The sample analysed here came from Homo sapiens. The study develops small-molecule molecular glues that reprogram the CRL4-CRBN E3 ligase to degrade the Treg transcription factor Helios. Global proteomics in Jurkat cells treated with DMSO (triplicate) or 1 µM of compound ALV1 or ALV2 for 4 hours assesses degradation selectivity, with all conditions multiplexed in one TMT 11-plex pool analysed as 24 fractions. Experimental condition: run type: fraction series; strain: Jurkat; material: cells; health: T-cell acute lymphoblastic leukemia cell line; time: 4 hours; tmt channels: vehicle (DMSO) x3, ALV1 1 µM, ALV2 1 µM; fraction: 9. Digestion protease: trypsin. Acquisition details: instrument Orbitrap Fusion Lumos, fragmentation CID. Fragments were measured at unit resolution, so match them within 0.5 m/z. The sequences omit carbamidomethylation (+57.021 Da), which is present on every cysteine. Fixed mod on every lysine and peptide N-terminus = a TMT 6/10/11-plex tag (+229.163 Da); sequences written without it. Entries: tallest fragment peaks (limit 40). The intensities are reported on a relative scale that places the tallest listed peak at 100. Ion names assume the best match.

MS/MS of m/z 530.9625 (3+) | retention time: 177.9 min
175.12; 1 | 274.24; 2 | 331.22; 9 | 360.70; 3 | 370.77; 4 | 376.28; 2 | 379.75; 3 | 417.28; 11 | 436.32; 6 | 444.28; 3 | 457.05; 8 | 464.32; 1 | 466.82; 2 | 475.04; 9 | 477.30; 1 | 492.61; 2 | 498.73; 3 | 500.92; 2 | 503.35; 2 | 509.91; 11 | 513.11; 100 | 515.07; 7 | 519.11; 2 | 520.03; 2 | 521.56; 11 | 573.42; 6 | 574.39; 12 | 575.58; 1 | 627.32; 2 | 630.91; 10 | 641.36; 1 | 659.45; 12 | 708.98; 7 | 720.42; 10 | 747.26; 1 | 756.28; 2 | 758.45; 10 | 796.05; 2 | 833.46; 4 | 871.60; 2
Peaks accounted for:
175.12 → y1
274.24 → y2
331.22 → y3
444.28 → y4
573.42 → y5
720.42 → y6
360.70 → y6^2
833.46 → y7
417.28 → y7^2
466.82 → y8^2
758.45 → b5
379.75 → b5^2
871.60 → b6
436.32 → b6^2
509.91 → b7^2
574.39 → b8^2
630.91 → b9^2
708.98 → b11^2
659.45 → b4 or b10^2
Likeliest peptide: NVDTVLM[Oxidation]ELGVR (confidence 99%)
Modified residues: oxidation on M7; Precursor error: +0.4 ppm; Cleavages seen: 8 of 11; Measured neutral mass: 1589.866 Da; Order taken from the database: N1-T4